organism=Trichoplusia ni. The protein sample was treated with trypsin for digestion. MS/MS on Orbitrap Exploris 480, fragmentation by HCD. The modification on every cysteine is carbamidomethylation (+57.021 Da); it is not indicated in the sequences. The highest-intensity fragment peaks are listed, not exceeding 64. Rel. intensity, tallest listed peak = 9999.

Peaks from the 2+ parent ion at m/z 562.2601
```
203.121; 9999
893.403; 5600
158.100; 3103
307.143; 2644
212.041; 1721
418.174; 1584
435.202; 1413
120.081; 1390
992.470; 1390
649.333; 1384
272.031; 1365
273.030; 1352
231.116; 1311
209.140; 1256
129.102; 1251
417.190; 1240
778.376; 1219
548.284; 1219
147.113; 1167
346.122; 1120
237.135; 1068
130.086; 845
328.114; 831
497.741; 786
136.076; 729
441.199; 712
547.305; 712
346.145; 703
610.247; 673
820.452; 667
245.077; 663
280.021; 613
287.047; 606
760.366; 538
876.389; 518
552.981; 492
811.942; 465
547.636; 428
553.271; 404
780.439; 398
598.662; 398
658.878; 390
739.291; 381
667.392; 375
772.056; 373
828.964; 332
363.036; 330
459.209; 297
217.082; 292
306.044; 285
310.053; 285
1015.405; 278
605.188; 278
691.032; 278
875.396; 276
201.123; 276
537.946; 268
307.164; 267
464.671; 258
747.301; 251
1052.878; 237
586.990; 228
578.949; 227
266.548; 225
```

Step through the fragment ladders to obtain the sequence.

A neutral mass of 1122.506 Da follows from the precursor at m/z 562.2601 with charge 2+.

y ladder (C-terminus first), start = water + proton (19.018):
y1 147.113: +128.095 = K
y2 307.143: +160.030 = C(+57.02)
y3 435.202: +128.059 = Q
y4 548.284: +113.082 = L/I
y5 649.333: +101.049 = T
y6 778.376: +129.043 = E
y7 893.403: +115.027 = D
y8 992.470: +99.067 = V
Remaining mass between the last y ion and MH+: 131.04 = M

Reading from the N-terminal end, the b series starts at a proton (1.007):
b2 231.116: +230.109 = a gap that could be E + T, or M + V
b3 346.145: +115.029 = D

The match is MVDETIQCK (calculated mass 1122.505 Da). The mass differences alone cannot distinguish L from I.

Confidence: 99%
Peak annotations:
y1-H2O	129.102
y1-NH3	130.086
y1	147.113
a2	203.121
int(DE-CO)	217.082
b2	231.116
int(DE)	245.077
y2	307.143
int(DET-H2O)	328.114
int(DET)	346.122
b3	346.145
y3-H2O	417.190
y3-NH3	418.174
y3	435.202
int(DETI)	459.209
y4	548.284
y5	649.333
y6-H2O	760.366
y6	778.376
y7-H2O	875.396
y7	893.403
y8	992.470